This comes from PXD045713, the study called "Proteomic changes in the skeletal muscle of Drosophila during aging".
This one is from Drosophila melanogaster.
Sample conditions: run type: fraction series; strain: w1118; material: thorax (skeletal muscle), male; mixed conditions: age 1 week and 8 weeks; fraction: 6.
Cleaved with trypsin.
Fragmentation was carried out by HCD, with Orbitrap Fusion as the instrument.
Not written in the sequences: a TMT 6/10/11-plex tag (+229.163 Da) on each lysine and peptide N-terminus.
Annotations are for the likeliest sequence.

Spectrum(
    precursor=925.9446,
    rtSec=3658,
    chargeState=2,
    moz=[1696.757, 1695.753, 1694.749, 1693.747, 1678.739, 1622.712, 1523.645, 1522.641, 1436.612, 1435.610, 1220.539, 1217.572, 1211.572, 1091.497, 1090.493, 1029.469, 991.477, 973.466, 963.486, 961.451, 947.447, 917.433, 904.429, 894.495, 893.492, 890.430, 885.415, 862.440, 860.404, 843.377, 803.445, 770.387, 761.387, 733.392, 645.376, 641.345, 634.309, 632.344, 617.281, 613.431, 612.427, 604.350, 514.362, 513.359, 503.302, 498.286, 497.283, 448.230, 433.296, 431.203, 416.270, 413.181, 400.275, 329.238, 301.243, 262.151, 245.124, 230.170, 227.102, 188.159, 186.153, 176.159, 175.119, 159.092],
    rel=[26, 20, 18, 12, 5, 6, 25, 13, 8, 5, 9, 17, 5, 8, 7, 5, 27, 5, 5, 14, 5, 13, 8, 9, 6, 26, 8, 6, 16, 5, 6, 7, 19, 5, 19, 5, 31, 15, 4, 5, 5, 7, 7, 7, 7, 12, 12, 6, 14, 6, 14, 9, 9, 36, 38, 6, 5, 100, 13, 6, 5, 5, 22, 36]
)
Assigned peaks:
| m/z | ion |
|---|---|
| 175.119 | y1 |
| 262.151 | y2 |
| 448.230 | y3 |
| 634.309 | y4 |
| 860.404 | y6 |
| 961.451 | y7 |
| 1090.493 | y8 |
| 1435.610 | y11 |
| 1522.641 | y12 |
| 329.238 | b1 |
| 416.270 | b2 |
| 503.302 | b3 |
| 632.344 | b4 |
| 761.387 | b5 |
| 890.430 | b6 |
| 991.477 | b7 |
| 1217.572 | b9 |
| 245.124 | y2-NH3 |
| 431.203 | y3-NH3 |
| 617.281 | y4-NH3 |
| 843.377 | y6-NH3 |
| 973.466 | b7-H2O |
| 301.243 | a1 |
| 604.350 | a4 |
| 733.392 | a5 |
| 862.440 | a6 |
| 963.486 | a7 |
| 917.433 | prec-NH3(2+) |
| 227.102 | PE internal |
| 413.181 | PEW internal |
| 159.092 | imm W |
| 230.170 | tag ion |
| 1091.497 | y8+i |
Possible peptides:
  VSSEEETPEWWSR, 0.99
Modified residues: only the fixed ones
Chemical formula: C79[13C]4H120N19[15N]O28
Protein match: LP10922p (Dmel\CG5618, Q9VPH6)
Observed mass: 1849.875 Da
Residues the ladder does not order: P8-E9